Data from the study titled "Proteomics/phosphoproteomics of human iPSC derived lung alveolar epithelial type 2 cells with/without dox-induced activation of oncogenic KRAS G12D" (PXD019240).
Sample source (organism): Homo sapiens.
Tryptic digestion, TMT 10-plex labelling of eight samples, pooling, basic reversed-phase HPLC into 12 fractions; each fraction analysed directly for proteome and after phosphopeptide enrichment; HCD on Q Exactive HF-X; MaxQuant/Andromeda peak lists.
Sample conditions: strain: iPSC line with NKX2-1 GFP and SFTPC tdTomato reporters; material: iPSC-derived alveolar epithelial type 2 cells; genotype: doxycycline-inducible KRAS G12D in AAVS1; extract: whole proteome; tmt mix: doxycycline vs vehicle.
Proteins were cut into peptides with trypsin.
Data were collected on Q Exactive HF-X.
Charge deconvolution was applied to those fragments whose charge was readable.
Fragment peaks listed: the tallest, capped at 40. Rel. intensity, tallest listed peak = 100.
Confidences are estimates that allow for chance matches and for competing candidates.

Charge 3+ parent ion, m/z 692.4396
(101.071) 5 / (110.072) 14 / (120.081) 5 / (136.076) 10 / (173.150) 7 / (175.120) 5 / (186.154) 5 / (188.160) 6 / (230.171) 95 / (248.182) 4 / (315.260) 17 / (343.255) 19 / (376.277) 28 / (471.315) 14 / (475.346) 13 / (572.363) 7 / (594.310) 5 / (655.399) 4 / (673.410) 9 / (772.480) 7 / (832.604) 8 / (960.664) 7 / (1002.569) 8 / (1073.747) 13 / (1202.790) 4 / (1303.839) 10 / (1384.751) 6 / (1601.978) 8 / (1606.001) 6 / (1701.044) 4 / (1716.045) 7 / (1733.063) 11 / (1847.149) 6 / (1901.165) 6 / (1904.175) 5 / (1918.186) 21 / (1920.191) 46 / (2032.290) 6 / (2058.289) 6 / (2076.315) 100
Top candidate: [+229.1629]-IQTTVTELQK[+229.1629]VK[+229.1629]
P(correct): 99%
Next best: none close
Modifications: a TMT 6/10/11-plex tag on the N-terminus, a TMT 6/10/11-plex tag on K10 and a TMT 6/10/11-plex tag on K12
Monoisotopic mass: 2074.2970 Da
Mass error: -0.0 ppm
Explained intensity: 50%
Cleavages seen: 11 of 11
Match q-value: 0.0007
Taxon: Homo sapiens
Marked peaks:
Imm-Q 101.071
intact tag 230.171
a(1) 315.260
b(1) 343.255
y(1) 376.277
b(2) 471.315
y(2) 475.346
b(3) 572.363
b(4)-18 655.399
b(4) 673.410
b(5) 772.480
y(3) 832.604
y(4) 960.664
b(7) 1002.569
y(5) 1073.747
y(6) 1202.790
y(7) 1303.839
y(11)-17 1716.045
y(11) 1733.063